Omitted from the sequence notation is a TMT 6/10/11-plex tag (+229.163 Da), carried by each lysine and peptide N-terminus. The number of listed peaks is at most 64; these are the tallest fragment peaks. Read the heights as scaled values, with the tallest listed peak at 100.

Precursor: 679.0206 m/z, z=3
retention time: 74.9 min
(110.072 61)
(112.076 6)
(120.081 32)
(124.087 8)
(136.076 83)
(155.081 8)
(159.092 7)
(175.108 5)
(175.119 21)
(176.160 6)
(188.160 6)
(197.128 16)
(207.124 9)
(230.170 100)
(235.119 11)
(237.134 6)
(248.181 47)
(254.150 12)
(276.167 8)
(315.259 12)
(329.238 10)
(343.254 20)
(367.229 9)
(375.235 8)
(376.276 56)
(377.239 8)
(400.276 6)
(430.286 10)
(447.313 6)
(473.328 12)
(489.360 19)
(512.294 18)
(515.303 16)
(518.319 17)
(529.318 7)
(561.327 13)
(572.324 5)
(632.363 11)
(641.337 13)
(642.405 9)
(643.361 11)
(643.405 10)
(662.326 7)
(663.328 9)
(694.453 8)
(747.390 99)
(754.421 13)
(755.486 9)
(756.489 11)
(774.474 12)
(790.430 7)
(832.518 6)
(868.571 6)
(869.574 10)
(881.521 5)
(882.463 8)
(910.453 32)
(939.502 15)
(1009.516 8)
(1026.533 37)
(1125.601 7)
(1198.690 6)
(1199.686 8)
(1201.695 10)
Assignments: y1 175.12, y2 276.17, y3 375.24, y4 512.29, y5 641.34, y6 754.42, y8 939.50, y9 1026.53, y10 1125.60, b1 343.25, b2 430.29, b3 561.33, b4 632.36, b5 747.39, b6 910.45, b7 1009.52, a1 315.26, a6 882.46, int. HV 237.13, immonium H 110.07, immonium Y 136.08, intact tag 230.17
Interpretation: ISMADYVSGQLEHVTR
Assignment confidence: 99%
PTMs: only the fixed ones | Formula: C85[13C]4H144N23[15N]O28S | Theoretical neutral mass: 2034.0407 Da | Error: -0.4 ppm | Bonds covered: 14 of 15 | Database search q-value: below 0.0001 | From protein: ATP-dependent 6-phosphofructokinase (PFKL, A0A9L0S0F5) | Location: 755-770

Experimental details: Taxon: Equus caballus. Digestion: trypsin. Tandem mass spectra were obtained on Q Exactive HF.